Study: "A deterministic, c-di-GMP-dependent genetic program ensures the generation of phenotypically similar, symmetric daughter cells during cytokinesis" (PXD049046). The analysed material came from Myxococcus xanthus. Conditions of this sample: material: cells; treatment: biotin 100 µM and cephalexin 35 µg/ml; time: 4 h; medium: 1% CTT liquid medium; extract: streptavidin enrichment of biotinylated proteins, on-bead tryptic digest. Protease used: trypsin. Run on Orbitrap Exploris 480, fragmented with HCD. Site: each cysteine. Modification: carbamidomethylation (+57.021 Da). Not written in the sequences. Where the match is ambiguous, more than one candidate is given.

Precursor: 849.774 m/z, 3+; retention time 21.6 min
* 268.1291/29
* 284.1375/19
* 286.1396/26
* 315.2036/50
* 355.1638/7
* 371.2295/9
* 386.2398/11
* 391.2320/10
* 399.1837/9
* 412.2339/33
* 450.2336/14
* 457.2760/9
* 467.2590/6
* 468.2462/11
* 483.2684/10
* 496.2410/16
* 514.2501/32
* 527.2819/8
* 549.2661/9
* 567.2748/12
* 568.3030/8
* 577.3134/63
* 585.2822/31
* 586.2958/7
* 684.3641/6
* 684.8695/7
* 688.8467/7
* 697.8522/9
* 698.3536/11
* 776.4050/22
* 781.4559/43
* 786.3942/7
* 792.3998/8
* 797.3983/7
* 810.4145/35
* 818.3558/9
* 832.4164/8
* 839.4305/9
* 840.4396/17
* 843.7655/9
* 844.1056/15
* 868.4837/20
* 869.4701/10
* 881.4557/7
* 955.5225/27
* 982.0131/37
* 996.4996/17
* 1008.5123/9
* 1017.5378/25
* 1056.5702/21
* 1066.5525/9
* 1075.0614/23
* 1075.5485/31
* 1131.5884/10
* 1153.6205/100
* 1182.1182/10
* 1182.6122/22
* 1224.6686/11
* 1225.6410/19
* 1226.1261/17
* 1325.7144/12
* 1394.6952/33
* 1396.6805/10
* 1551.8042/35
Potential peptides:
1) PSTLDAPWKPETAPTSSPVQAAPAK: 0.99
Share of listed intensity explained: 74%
Bond coverage: 17 of 24
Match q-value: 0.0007
Protein: WD domain G-beta repeat/PBS lyase HEAT-like repeat protein (MXAN_0142, Q1DFZ8)
Taxon: Myxococcus xanthus
Order taken from the database: P7-K9, P10-E11, P18-Q20, P23-K25
What each peak is: 268.1291 is b3-H2O, 284.1375 is int(PW), 286.1396 is b3, 315.2036 is y3, 386.2398 is y4, 391.2320 is y8(2+), 412.2339 is int(PWK), 457.2760 is y5, 467.2590 is int(PVQAA), 483.2684 is int(APWK), 496.2410 is b5-H2O, 514.2501 is b5, 567.2748 is b6-H2O, 568.3030 is y6-NH3, 577.3134 is y12(2+), 585.2822 is b6, 688.8467 is b13-H2O(2+), 697.8522 is b13(2+), 698.3536 is b13(2+) 13C, 776.4050 is y16(2+), 781.4559 is y8, 843.7655 is parent-H2O(3+), 844.1056 is parent-NH3(3+), 868.4837 is y9, 955.5225 is y10, 1017.5378 is y20(2+), 1056.5702 is y11, 1075.0614 is y21(2+), 1075.5485 is b10-H2O, 1131.5884 is y22(2+), 1153.6205 is y12, 1182.1182 is y23(2+), 1182.6122 is y23(2+) 13C, 1224.6686 is y13, 1225.6410 is y24(2+), 1325.7144 is y14, 1394.6952 is b13, 1551.8042 is y16